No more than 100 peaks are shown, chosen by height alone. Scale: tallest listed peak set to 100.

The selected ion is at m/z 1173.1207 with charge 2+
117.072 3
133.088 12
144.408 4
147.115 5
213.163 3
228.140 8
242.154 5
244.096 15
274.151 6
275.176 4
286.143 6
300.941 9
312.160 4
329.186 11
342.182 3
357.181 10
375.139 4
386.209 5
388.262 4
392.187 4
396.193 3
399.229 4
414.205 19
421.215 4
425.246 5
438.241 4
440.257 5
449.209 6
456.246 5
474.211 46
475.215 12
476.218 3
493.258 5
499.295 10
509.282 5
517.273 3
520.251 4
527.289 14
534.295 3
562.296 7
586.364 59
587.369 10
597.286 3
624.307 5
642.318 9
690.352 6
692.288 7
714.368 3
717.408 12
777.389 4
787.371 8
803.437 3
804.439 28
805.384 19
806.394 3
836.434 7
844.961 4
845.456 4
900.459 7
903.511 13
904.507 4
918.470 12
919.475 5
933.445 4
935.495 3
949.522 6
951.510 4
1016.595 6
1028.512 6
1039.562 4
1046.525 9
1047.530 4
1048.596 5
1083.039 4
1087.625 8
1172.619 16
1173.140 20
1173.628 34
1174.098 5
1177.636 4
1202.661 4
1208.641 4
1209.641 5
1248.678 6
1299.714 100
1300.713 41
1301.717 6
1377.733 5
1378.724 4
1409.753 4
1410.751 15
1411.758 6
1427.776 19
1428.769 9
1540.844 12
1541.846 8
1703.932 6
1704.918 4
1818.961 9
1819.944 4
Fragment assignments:
147.12	y_1
213.16	internal-LV
242.15	internal-LQ
244.10	b_3
275.18	y_2
286.14	internal-GID
329.19	a_4
357.18	b_4
386.21	a_5
388.26	y_3
392.19	internal-IDY
396.19	b_5-18
399.23	internal-IGID
414.21	b_5
440.26	internal-PTLQ
449.21	internal-GIDY
499.30	a_6
509.28	b_6-18
520.25	internal-DYLQ
527.29	b_6
586.36	y_5
587.37	y_5+i
624.31	b_7-18
642.32	b_7
717.41	y_6
777.39	a_8
787.37	b_8-18
804.44	y_7
805.38	b_8
900.46	b_9-18
903.51	y_8
904.51	y_8+i
918.47	b_9
919.48	b_9+i
1016.60	y_9
1028.51	b_10-18
1046.53	b_10
1047.53	b_10+i
1087.63	y_10
1202.66	y_11
1299.71	y_12
1300.71	y_12+i
1301.72	y_12+2i
1409.75	y_13-18
1410.75	y_13-17
1411.76	y_13-17+i
1427.78	y_13
1428.77	y_13+i
1703.93	y_15
1818.96	y_16
Best candidate: DAGIGIDYLQPDALVSMPTLQK
Match confidence: 99%
Other candidates: none
Mods: none
Calculated monoisotopic mass: 2344.1984 Da
Backbone bonds with an ion: 18 of 21
Precursor neutral mass: 2344.227 Da

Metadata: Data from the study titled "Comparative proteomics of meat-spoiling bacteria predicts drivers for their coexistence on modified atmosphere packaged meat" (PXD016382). Sample details: material: bacterial cells; medium: meat simulation medium; time: exponential growth phase. Proteolysis: trypsin. For these measurements the instrument was Q Exactive HF-X and fragmentation was done by HCD.